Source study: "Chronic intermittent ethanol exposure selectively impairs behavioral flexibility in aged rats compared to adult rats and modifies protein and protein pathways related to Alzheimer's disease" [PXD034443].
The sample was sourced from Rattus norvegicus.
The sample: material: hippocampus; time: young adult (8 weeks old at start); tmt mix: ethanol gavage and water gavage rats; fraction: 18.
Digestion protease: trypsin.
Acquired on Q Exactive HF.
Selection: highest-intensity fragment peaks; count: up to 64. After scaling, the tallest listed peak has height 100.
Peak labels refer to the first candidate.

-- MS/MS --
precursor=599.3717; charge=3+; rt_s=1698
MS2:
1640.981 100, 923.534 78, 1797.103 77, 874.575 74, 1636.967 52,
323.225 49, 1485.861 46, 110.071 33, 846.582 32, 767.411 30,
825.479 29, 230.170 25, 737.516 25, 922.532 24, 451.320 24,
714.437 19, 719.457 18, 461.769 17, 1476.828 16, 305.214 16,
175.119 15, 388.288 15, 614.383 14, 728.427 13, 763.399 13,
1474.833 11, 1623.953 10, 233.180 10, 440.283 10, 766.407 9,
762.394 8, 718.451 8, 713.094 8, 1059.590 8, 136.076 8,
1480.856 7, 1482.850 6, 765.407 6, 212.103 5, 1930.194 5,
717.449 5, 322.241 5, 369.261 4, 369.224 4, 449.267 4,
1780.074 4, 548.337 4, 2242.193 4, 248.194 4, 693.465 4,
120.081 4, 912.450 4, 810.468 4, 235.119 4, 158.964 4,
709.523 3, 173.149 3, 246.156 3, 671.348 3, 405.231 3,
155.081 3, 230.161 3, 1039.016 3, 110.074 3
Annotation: 110.071 (imm. H) | 136.076 (imm. Y) | 305.214 (tag ion) | 369.261 (b1++) | 451.320 (y1) | 461.769 (y5++) | 614.383 (y2) | 709.523 (a1) | 728.427 (y3) | 737.516 (b1) | 825.479 (y4) | 846.582 (a2) | 874.575 (b2) | 922.532 (y5) | 1059.590 (y6)
Best match: [TMTpro]-K[TMTpro]HPPNYK[TMTpro]
Conf.: near certain, 99%
Mods: a TMTpro tag on the N-terminus, a TMTpro tag on K1 and a TMTpro tag on K7
Formula: C65[13C]21H137N15[15N]6O19
Calculated mass: 1795.0926 Da
Order not fixed by the main ion series: none